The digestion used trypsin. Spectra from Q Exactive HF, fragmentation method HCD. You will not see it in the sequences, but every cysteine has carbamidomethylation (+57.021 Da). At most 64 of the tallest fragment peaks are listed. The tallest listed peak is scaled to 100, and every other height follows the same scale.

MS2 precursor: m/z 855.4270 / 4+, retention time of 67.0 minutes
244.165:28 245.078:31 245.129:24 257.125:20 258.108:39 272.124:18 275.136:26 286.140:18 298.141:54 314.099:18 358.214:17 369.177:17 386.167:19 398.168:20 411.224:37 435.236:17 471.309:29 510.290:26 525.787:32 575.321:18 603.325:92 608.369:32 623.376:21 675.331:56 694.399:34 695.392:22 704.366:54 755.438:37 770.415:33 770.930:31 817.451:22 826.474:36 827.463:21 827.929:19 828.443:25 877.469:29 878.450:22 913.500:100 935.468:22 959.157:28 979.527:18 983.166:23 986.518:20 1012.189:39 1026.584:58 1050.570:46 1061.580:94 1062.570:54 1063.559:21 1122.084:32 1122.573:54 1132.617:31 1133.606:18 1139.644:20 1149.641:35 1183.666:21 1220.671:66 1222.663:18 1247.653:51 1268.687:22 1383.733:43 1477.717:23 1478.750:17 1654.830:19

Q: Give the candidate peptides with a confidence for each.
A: ADAQSAAGGGPGHVAAEFAVDGVDELLSAFHARPK
Confidence: secure, 99%

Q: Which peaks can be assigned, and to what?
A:
mz,ion
244.165,y2 +PK
471.309,y4 +AR
608.369,y5 +H
755.438,y6 +F
826.474,y7 +A
913.500,y8 +S
1026.584,y9 +L
1268.687,y11 +EL
1383.733,y12 +D
770.415,y14++ +GV
1654.830,y15 +D
827.929,y15++
877.469,y16++ +V
986.518,y18++ +FA
1122.084,y21++ +AAE
878.450,y25+++
935.468,y28+++ +GGG
959.157,y29+++ +A
258.108,b3 +ADA
386.167,b4 +Q
257.125,internal AAGG
272.124,internal AAE
286.140,internal AVD

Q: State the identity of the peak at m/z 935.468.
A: m/z 935.468: y28+++, the last 28 residues (GGGPGHVAAEFAVDGVDELLSAFHARPK), charge 3+.

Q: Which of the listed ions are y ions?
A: y2, y4, y5, y6, y7, y8, y9, y11, y12, y14, y15, y16, y18, y21, y25, y28 and y29.